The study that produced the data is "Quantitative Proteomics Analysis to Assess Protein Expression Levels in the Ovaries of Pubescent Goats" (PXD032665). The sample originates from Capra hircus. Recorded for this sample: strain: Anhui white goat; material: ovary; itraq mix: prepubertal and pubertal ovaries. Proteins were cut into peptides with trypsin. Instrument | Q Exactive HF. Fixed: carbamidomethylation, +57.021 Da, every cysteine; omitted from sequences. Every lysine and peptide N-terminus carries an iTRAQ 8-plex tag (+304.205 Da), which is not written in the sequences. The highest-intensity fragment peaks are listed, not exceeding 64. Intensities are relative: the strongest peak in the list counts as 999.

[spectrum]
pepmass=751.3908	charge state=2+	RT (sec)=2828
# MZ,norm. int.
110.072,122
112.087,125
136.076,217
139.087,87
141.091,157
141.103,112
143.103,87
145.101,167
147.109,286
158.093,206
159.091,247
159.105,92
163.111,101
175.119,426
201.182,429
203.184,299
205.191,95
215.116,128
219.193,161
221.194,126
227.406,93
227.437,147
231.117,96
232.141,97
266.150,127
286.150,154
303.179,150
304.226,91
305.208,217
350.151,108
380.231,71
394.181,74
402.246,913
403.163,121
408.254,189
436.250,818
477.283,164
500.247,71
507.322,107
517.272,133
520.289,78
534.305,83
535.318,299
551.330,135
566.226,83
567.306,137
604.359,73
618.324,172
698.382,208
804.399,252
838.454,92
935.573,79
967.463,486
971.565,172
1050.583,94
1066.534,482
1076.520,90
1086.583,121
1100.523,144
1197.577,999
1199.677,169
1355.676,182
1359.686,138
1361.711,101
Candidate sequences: {"MVYWTDVAGR": 0.99}
Modified residues: only the fixed ones; Formula: C61[13C]7H104N17[15N]O18S; Explained intensity: 51%; Bonds covered: 9 of 9; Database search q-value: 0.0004; Neutral mass: 1500.767 Da; Stretches of unproven order: none
Annotated peaks: 112.09 Imm-R-NH3; 136.08 Imm-Y; 158.09 y1-NH3; 159.09 Imm-W; 175.12 y1; 215.12 y2-NH3; 232.14 y2; 286.15 y3-NH3; 303.18 y3; 350.15 internal YW; 402.25 y4; 403.16 internal WTD; 408.25 a1; 436.25 b1; 500.25 y5-NH3; 507.32 a2; 517.27 y5; 535.32 b2; 566.23 internal YWTD; 618.32 y6; 698.38 b3; 804.40 y7; 967.46 y8; 1066.53 y9; 1100.52 b6